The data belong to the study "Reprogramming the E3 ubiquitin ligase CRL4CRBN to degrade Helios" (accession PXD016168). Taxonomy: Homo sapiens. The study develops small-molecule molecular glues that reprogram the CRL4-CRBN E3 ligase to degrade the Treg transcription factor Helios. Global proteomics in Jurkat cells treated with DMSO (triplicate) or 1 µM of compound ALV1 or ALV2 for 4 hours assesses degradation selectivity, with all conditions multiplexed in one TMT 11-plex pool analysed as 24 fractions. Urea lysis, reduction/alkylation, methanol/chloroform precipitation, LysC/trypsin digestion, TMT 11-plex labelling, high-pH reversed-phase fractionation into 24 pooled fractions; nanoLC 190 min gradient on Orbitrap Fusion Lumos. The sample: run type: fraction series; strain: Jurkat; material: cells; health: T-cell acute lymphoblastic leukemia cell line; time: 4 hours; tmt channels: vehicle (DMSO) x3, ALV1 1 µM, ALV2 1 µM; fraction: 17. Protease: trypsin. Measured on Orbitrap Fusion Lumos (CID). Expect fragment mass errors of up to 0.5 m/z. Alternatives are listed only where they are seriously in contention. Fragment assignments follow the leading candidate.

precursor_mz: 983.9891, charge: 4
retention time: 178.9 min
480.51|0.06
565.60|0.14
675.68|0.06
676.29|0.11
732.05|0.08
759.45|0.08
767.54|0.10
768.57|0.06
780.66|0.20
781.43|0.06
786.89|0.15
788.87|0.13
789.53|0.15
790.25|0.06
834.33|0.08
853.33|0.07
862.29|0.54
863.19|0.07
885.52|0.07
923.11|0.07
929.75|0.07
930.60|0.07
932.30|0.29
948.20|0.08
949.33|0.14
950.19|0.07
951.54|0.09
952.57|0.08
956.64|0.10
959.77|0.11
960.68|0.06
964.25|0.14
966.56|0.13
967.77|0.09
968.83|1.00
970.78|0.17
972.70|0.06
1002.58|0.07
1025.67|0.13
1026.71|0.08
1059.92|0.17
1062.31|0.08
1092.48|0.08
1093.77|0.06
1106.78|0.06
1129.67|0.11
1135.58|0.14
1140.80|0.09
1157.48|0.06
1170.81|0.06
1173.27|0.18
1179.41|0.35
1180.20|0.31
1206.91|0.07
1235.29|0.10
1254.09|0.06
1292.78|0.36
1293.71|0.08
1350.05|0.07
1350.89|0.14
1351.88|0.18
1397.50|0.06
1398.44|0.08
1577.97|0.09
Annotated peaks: 968.83 -> y9 | 1025.67 -> y10 | 1140.80 -> y11 | 1179.41 -> b18(2+) | 1397.50 -> b22(2+) | 951.54 -> y9-NH3 | 676.29 -> b9(2+) or y13(2+) | 1350.89 -> y13 or b9 | 1026.71 -> y10 13C
Putative peptide: [+229.1629]-M[+15.9949]TEQHFPHPIQSFSPESMPEPLN[+0.9840]GPINILGEGR (confidence 55%); or [+229.1629]-MTEQHFPHPIQSFSPESM[+15.9949]PEPLN[+0.9840]GPINILGEGR (confidence 15%); or [+229.1629]-MTEQHFPHPIQSFSPESM[+15.9949]PEPLNGPINILGEGR as its M+1 isotope (confidence 5%); or anything else (confidence 25%)
Precursor neutral mass: 3931.927 Da